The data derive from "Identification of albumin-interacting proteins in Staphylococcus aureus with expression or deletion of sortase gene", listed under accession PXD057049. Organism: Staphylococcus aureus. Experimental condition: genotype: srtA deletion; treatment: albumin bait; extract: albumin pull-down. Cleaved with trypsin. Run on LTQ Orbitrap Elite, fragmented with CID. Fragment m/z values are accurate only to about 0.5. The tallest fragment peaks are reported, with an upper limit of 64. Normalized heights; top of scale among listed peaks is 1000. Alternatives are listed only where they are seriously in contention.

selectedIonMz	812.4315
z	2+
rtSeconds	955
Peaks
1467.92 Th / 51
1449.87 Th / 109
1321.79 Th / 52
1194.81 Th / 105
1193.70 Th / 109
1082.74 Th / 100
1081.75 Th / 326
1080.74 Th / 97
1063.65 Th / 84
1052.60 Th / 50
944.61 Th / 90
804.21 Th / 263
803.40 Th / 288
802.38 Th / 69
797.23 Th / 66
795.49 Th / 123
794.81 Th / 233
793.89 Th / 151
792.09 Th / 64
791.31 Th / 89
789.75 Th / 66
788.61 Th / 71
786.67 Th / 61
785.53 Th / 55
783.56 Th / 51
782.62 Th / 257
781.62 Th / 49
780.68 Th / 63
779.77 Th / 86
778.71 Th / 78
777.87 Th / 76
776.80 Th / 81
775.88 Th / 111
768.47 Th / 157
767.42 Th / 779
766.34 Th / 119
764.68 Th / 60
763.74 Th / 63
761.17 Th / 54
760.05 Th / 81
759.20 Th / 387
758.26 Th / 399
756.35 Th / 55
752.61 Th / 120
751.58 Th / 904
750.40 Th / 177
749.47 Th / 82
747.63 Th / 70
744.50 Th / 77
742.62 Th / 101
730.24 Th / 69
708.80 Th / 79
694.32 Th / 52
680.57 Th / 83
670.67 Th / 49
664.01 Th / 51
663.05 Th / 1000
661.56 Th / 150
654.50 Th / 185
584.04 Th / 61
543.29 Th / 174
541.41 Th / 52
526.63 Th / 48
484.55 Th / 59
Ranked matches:
  IGESRHEASIIQQR (prob. 99%)
Mods: none; Chemical formula: C67H114N24O23; Calculated monoisotopic mass: 1622.8489 Da; Share of listed intensity explained: 30%; Cleavages seen: 8 of 13; Neutral mass: 1622.848 Da
Peak labels: b5 (543.29), b12²⁺ (661.56), y11²⁺ (663.05), b6 (680.57), y6 (744.50), parent-H2O²⁺ (803.40), y8 (944.61), a10 (1052.60), b10-NH3 or y9-H2O (1063.65), b10 (1080.74), y9 (1081.75), y9 13C (1082.74), b11 (1193.70), b12 (1321.79), b13 (1449.87)